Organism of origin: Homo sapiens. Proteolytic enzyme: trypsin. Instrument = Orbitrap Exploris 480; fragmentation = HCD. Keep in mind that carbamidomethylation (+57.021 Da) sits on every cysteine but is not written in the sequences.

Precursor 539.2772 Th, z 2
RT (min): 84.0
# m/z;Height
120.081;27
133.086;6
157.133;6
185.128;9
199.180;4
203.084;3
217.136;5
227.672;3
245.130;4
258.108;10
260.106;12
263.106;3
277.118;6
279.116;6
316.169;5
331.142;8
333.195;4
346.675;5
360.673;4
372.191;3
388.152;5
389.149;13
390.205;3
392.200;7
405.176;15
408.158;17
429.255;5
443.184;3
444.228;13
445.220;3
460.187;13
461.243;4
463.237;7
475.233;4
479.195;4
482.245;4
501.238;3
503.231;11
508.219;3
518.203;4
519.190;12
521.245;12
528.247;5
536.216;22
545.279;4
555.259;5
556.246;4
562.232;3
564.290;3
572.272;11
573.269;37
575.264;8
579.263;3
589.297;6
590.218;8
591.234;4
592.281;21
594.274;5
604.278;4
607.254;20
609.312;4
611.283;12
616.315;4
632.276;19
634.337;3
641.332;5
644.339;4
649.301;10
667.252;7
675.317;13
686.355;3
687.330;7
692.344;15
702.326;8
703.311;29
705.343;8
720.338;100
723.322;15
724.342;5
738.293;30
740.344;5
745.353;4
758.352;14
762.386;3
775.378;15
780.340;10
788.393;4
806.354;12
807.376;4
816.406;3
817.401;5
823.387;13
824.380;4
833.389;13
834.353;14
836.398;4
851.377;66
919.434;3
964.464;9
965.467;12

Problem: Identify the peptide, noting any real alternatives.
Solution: IMIAMLDRD (highly likely)

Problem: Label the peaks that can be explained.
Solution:
a2	217.136
b2	245.130
int. MIA	316.169
y6(2+)	360.673
y3-NH3	388.152
y3	405.176
b4	429.255
y4-NH3	501.238
y5-NH3	632.276
y5	649.301
y6-H2O	702.326
y6-NH3	703.311
y6	720.338
y8	964.464

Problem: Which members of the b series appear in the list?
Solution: b2 and b4.

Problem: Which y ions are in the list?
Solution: y3, y5, y6 and y8.

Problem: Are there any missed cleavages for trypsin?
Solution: Cleavage did not occur after R8; the total is 1.

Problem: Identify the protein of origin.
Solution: Grancalcin (GCA, P28676), residues 96 to 104.